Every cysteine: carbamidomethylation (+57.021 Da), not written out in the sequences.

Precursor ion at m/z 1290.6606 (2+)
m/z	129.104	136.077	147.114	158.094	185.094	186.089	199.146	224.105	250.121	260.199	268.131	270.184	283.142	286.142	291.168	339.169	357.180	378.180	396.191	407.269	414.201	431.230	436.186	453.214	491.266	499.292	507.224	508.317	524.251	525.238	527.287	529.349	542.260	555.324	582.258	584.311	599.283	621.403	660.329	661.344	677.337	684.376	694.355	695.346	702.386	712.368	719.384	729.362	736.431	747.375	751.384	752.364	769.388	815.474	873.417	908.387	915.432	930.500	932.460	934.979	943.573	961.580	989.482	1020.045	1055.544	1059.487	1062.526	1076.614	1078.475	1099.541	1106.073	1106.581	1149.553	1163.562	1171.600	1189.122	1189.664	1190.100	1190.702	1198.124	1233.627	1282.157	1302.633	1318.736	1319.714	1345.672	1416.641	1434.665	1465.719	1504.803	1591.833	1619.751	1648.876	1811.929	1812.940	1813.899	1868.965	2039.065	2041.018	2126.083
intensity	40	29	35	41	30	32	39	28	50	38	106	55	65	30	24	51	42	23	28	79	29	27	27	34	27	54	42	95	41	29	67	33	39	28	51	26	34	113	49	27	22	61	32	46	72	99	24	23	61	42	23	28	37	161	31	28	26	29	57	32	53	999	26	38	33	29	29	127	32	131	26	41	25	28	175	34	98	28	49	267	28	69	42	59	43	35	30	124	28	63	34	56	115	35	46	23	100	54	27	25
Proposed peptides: {"NAPSTAGLGYGSWEIDPKDLTFLK": "99%"}
Error: +6.2 ppm; Bond coverage: 21 of 23; Organism: Homo sapiens; Precursor neutral mass: 2579.307 Da
Assignments: y8 961.58 | y22 2+ 1198.12 | y9 1076.61 | y14 1648.88 | y5 621.40 | int(PST-H2O) 268.13 | y16 1868.97 | b8 712.37 | y4 508.32 | y3 407.27 | int(PKDLTF) 702.39 | precursor-NH3 2+ 1282.16 | int(PSTAGL) 527.29 | b3 283.14 | y12 1504.80 | y6 736.43 | a8 684.38 | y11 1318.74 | b10 932.46 | b16 1619.75 | y18 2039.07 | y8-H2O 943.57 | b7-NH3 582.26 | y15 iso1 1812.94 | b8-NH3 695.35 | int(APST) 357.18 | a2 158.09 | b6-H2O 524.25 | y20 2+ iso1 1106.58 | y1-H2O 129.10 | b6 542.26 | y18 2+ 1020.05 | y2 260.20 | b9 769.39 | y1 147.11 | y15 1811.93 | y13 1591.83 | b5-H2O 453.21 | y22-H2O 2+ 1189.12 | b7 599.28 | y19 2+ 1055.54 | b8-H2O 694.36 | y16 2+ 934.98 | b2 186.09 | int(PS) 185.09 | int(PST) 286.14 | b6-NH3 525.24 | Imm-Y 136.08 | int(PSTAG) 414.20 | b12-NH3 1059.49 | b9-NH3 752.36 | y23 2+ 1233.63 | y20 2+ 1106.07 | b11 989.48 | b10-NH3 915.43 | b9-H2O 751.38

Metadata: The sample material stems from Homo sapiens. Protease: trypsin. The peptide ions were fragmented by HCD.